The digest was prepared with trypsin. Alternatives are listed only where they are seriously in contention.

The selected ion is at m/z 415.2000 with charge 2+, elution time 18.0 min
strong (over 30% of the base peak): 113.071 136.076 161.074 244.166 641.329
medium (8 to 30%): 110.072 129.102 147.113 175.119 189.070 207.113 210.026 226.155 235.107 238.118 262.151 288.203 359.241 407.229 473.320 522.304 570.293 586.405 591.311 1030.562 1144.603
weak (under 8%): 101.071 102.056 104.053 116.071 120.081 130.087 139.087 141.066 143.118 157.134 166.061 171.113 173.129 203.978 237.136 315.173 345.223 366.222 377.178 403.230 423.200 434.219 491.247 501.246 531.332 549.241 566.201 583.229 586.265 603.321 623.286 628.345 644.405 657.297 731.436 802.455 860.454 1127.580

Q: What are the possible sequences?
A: GMAYYPK
Probability: 99%

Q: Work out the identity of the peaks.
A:
244.17 → y2
641.33 → y5
161.07 → a2
136.08 → immonium Y
129.10 → y1-H2O
189.07 → b2
407.23 → y3
147.11 → y1
226.16 → y2-H2O
570.29 → y4
104.05 → immonium M
130.09 → y1-NH3

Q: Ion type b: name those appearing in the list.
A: b2.

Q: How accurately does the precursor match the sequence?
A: m/z calculated: 415.1993. Resulting error: +1.7 ppm.

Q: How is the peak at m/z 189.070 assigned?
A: The ion b2 accounts for m/z 189.070: the first 2 residues (GM), charge 1+.

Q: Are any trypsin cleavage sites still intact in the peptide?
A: None.